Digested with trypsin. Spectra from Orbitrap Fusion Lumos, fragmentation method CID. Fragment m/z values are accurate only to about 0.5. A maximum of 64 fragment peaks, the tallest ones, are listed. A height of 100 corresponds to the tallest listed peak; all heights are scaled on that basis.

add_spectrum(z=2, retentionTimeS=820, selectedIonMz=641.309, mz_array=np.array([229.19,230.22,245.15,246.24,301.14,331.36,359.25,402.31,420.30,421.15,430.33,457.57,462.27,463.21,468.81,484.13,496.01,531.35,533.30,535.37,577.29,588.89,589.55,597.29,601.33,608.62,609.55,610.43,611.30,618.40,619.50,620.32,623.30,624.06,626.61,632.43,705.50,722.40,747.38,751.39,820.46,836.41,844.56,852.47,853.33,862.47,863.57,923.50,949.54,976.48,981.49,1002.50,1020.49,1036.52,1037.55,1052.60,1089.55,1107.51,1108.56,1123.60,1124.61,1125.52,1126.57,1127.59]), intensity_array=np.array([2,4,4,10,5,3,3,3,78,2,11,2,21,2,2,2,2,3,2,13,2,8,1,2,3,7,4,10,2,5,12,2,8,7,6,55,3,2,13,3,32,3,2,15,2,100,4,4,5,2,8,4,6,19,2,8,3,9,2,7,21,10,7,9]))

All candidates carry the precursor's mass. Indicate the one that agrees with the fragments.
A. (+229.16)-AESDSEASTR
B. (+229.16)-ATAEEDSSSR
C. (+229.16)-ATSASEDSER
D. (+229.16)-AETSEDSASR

Option: D; peptide: (+229.16)-AETSEDSASR. Matching the b and y ions to the spectrum gives 6 for A, 5 for B, 5 for C and 14 for D.

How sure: very high
Marked peaks:
245.15	y2-NH3
301.14	b1
420.30	y4
421.15	y4+i
430.33	b2
531.35	b3
535.37	y5
601.33	b4-NH3
618.40	b4
632.43	precursor-H2O²⁺
747.38	b5
751.39	y7
844.56	b6-H2O
852.47	y8
853.33	y8+i
862.47	b6
863.57	b6+i
949.54	b7
981.49	y9
1002.50	b8-H2O
1020.49	b8
1089.55	b9-H2O
1107.51	b9
1108.56	b9+i